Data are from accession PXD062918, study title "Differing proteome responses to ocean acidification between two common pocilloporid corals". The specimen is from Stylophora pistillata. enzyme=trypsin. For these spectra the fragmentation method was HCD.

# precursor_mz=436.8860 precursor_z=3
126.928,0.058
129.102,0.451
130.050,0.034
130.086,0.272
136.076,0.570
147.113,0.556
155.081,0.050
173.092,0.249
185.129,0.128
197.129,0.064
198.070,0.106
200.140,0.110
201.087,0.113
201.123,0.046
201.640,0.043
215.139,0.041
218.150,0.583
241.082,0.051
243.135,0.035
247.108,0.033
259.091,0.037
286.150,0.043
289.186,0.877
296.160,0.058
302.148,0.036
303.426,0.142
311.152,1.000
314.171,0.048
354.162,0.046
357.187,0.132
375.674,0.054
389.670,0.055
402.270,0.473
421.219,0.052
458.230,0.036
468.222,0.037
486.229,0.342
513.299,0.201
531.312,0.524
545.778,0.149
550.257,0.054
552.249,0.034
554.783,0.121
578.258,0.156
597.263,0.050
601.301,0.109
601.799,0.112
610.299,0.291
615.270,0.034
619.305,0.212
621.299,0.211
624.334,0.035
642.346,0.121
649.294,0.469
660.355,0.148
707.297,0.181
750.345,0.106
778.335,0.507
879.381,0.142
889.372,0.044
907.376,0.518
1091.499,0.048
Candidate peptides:
  AEREYEEIAAK [high, 99%]
Mods: none | Chemical formula: C56H89N15O21 | Taxon: Stylophora pistillata
Interpreted peaks: y1 147.11, y2 218.15, y3 289.19, y4 402.27, y4^2+ 201.64, y5 531.31, y6 660.36, y9^2+ 554.78, y10^2+ 619.31, b2 201.09, b3 357.19, b4 486.23, b5 649.29, b6 778.34, b6^2+ 389.67, b7 907.38, b9 1091.50, y1-18 129.10, y1-17 130.09, y2-18 200.14, y2-17 201.12, y5-18 513.30, y6-18 642.35, y9-18^2+ 545.78, y10-18^2+ 610.30, b4-18 468.22, b7-18 889.37, a2 173.09, a5 621.30, a6 750.35, a7 879.38, internal IA 185.13, internal EI-28 215.14, internal EE-18 241.08, internal EI 243.14, internal EE 259.09, internal ER 286.15, internal EIA-18 296.16, internal EIA 314.17, internal EREY 578.26, imm. Y 136.08